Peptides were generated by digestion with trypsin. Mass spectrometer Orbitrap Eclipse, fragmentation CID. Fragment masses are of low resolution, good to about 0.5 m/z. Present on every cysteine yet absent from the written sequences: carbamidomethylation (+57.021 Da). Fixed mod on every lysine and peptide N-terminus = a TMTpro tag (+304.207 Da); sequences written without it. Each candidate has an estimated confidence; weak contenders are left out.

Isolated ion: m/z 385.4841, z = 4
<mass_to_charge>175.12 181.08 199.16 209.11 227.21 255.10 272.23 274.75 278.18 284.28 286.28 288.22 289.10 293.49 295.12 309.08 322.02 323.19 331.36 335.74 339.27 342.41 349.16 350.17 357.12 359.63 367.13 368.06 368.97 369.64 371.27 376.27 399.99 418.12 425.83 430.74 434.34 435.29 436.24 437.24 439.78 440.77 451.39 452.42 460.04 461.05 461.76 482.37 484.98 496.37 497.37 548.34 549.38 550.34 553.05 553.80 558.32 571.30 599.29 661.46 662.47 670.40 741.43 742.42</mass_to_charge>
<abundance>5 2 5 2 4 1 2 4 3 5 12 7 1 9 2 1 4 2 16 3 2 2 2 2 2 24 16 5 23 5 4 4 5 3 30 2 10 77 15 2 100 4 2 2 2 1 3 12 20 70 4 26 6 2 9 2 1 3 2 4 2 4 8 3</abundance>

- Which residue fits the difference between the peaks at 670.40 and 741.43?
  The gap amounts to 71.03; the matching residue is alanine (A) at residue mass 71.04.

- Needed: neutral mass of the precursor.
  In daltons, 1537.907, from (m/z − 1.00728) × 4.

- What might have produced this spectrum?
  EHVAHLLFLR
Confidence: 99%

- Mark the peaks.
  439.78 = b5^2, 435.29 = y3, 496.37 = b6^2, 548.34 = y4, 368.97 = b7^3, 484.98 = y8^2, 331.36 = y5^2, 436.24 = y3 13C, 286.28 = b2^2, 434.34 = b1, 293.49 = b5^3, 553.05 = b7^2, 741.43 = b4, 288.22 = y2, 549.38 = y4 13C, 175.12 = y1, 661.46 = y5, 371.27 = b4^2, 670.40 = b3, 571.30 = b2, 335.74 = b3^2, 742.42 = b4 13C, 662.47 = y5 13C

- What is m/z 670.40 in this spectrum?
  m/z 670.40 = b3; the first 3 residues (EHV), charge 1+.

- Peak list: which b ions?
  b1, b2, b3, b4, b5, b6 and b7.